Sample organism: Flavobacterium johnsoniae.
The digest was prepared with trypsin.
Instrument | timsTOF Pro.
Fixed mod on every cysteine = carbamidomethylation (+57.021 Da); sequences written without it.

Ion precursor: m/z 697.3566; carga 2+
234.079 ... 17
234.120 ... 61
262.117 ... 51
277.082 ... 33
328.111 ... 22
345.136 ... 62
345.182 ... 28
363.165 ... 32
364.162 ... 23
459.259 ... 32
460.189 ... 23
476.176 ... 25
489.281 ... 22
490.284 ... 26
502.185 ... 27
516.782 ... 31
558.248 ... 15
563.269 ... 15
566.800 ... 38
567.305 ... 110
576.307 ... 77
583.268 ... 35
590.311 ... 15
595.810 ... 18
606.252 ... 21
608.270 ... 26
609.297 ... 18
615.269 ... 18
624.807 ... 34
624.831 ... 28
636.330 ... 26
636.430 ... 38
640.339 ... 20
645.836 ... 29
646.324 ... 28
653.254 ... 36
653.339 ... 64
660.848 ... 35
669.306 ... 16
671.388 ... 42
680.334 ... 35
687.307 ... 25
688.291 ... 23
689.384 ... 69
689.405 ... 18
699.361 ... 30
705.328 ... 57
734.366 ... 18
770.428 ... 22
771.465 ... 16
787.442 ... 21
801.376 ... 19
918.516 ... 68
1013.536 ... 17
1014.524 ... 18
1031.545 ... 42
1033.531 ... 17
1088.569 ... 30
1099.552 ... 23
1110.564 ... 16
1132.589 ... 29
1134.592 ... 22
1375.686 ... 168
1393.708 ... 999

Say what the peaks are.
1393.708 [precursor]; 576.307 [y5]; 689.384 [y6]; 234.120 [a2]; 705.328 [b6]; 262.117 [b2]; 1031.545 [y9]; 671.388 [y6-18]; 566.800 [y10^2]; 363.165 [b3]; 459.259 [y8^2]; 1132.589 [y10]; 687.307 [b6-18]; 460.189 [b4-17]; 688.291 [b6-17]; 489.281 [y4]; 606.252 [b5]; 640.339 [y11^2]; 801.376 [b7-17]; 1014.524 [y9-17]; 1013.536 [y9-18]

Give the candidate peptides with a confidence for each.
1) NFTNEVISGERK: almost certain

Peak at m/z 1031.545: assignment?
The ion at m/z 1031.545 is y9, corresponding to the last 9 residues (NEVISGERK), charge 1+.

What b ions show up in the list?
b2, b3, b5 and b6.

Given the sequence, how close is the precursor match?
That is an error of -0.8 ppm, since the calculated m/z is 697.3571.